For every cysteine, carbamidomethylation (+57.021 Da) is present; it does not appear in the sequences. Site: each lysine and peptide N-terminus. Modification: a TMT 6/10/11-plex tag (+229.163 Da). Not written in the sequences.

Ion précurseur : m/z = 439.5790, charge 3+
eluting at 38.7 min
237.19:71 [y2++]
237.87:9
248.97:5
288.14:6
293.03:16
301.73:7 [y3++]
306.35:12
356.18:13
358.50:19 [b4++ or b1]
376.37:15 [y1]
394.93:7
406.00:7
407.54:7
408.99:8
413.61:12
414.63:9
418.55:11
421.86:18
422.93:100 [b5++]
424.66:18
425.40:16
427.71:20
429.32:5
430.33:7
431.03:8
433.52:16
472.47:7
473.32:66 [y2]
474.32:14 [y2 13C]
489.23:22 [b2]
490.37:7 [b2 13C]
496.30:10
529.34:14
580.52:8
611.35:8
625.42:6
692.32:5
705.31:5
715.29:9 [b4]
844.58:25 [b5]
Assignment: QMPEEPK - possible, 60%

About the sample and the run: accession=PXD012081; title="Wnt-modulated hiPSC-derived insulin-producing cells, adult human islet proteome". Sample from Homo sapiens. Sample conditions: run type: fraction series; material: hiPSC-derived pancreatic endocrine cells and adult pancreatic islets (mixed in TMT pool); extract: basic pH reversed-phase peptide fraction. Enzyme: trypsin. Instrument: Orbitrap Fusion, CID. Expect fragment mass errors of up to 0.5 m/z.